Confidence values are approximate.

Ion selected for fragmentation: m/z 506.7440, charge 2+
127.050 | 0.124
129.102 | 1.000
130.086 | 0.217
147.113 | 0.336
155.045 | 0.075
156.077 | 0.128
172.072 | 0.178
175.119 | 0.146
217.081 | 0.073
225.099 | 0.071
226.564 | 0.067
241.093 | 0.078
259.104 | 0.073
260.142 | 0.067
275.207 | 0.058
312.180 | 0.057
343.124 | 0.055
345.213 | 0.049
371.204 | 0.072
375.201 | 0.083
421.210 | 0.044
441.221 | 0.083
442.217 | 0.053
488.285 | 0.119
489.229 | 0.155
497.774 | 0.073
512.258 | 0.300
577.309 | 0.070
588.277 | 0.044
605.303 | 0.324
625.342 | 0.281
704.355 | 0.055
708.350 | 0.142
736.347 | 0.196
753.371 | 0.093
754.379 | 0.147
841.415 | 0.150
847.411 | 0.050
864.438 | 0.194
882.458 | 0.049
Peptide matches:
1. GNSELAERH, near certain
Chemical formula: C40H65N15O16
Precursor mass error: +0.1 ppm
Intensity explained: 28%
Backbone bonds with an ion: 7 of 8
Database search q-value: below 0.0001
Protein match: Response regulator with CheY-like receiver, AAA-type ATPase, and DNA-binding domains (Ferpe_1955, H9UER1)
Position in protein: 179-187
Organism: Fervidobacterium pennivorans
Neutral mass: 1011.473 Da
Peptide ends: one end was not made by the enzyme
Stretches of unproven order: G1-N2
Fragment annotation: b2-NH3 (155.045) | y1 (156.077) | b2 (172.072) | b3-H2O (241.093) | b3 (259.104) | y2 (312.180) | y7++ (421.210) | y3 (441.221) | y4 (512.258) | y5 (625.342) | y6 (754.379) | y7 (841.415)

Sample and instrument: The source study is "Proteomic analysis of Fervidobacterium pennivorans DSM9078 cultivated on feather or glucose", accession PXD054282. The sample was sourced from Fervidobacterium pennivorans DSM 9078. The sample: strain: DSM 9078; genome: CP003260. Digestion: trypsin. Recorded on Orbitrap Exploris 480.